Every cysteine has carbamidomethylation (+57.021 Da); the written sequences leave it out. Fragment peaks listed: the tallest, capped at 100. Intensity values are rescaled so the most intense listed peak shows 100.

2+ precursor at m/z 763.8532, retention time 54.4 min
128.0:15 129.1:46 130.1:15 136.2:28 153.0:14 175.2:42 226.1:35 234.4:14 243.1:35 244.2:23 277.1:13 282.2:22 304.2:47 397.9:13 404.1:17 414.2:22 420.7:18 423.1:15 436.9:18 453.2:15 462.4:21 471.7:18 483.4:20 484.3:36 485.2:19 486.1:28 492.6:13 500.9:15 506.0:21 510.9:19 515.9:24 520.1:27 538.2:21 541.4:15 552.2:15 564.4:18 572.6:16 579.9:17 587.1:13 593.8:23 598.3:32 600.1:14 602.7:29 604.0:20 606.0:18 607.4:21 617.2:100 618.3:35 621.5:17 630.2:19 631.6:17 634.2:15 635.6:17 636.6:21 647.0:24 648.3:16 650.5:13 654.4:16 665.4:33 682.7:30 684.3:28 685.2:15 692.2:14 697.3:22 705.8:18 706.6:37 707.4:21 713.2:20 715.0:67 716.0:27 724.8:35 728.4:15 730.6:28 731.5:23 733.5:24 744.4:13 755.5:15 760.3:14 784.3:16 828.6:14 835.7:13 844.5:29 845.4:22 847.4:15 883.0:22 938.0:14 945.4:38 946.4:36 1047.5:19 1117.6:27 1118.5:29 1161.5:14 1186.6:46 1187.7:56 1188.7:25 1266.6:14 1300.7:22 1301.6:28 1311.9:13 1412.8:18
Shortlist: {"KNS(ph)ATTNLPSEER": 0.85, "KNSAT(ph)TNLPSEER": 0.10}
Molecular formula: C58H100N19O27P
Explained intensity: 26%
Cleavages seen: 8 of 12
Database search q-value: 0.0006
Organism: Saccharomyces cerevisiae
Order not shown by the fragments: K1-N2, A4-T5, N7-L8, S10-E11
Peak labels for the first candidate:
617.2	y5
715.0	prec-H3PO4(2+)
304.2	y2
1186.6	y11-H3PO4
175.2	y1
945.4	y8
484.3	b5-H3PO4
618.3	y5 M+1
243.1	b2
226.1	b2-NH3
844.5	y7
520.1	y4
1117.6	y10
1300.7	y12-H3PO4
453.2	a4

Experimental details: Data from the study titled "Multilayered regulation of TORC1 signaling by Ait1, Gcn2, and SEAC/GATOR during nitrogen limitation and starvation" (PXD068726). The sample originates from Saccharomyces cerevisiae. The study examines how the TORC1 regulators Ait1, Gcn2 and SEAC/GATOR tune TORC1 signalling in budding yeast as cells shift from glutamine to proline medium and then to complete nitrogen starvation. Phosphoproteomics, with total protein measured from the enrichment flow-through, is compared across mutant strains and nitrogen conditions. For digestion, trypsin was used. Measured on Orbitrap Fusion Lumos. MS2 resolution: low (0.5 m/z tolerance).